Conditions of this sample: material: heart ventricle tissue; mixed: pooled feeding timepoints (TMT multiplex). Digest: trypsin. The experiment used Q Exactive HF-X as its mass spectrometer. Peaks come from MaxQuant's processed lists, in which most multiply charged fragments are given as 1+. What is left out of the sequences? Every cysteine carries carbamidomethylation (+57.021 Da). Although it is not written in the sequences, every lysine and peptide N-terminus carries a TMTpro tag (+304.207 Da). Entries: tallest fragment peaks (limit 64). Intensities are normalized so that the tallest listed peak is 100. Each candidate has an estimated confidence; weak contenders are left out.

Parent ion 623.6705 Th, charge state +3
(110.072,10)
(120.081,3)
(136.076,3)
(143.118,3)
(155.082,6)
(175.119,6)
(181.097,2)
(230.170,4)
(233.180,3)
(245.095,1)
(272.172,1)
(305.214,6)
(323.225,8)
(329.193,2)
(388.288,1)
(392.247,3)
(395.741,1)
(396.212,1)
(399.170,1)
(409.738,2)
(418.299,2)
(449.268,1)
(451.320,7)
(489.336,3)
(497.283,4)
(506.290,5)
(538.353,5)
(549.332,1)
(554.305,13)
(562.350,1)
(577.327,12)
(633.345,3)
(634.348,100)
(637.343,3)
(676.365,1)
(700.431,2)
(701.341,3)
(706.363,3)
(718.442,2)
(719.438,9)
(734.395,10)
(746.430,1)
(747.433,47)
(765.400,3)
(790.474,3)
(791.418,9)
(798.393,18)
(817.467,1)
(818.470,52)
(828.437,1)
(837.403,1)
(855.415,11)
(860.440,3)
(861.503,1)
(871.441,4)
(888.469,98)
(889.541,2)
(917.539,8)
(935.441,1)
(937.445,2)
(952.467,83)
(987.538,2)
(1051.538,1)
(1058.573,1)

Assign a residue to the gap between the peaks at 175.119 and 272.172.
Observed 97.053, residue mass 97.053, matched to proline (P).

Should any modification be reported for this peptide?
Yes, namely oxidation on M12.

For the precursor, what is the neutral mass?
The calculation (m/z − 1.00728) × 3 returns 1867.990 Da.

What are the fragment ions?
175.119 (y1) | 272.172 (y2) | 329.193 (y3) | 497.283 (y5) | 554.305 (y6) | 701.341 (y7) | 798.393 (y8) | 855.415 (y9) | 952.467 (y10) | 1051.538 (y11) | 392.247 (b1) | 449.268 (b2) | 506.290 (b3) | 577.327 (b4) | 634.348 (b5) | 747.433 (b6) | 818.470 (b7) | 917.539 (b8) | 637.343 (y7-64) | 734.395 (y8-64) | 791.418 (y9-64) | 888.469 (y10-64) | 935.441 (y10-17) | 987.538 (y11-64) | 1058.573 (y12-64) | 549.332 (a4) | 719.438 (a6) | 790.474 (a7) | 889.541 (a8) | 155.082 (int(PG)) | 245.095 (int(PM(ox))) | 399.170 (int(PGPM(ox))) | 305.214 (tag ion)

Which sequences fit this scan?
SGGAGLAVPGPM(ox)GPAGPR
Match confidence: 99%

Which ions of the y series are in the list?
y1, y2, y3, y5, y6, y7, y8, y9, y10 and y11.

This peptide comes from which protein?
Collagen alpha-1(I) chain (COL1A1, A0A9F2KUT7), residues 161 to 178.

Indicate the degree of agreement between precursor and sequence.
Calc. m/z 623.6706, error -0.1 ppm.

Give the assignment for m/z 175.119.
m/z 175.119 is due to y1, that is, the last residue (R), charge 1+.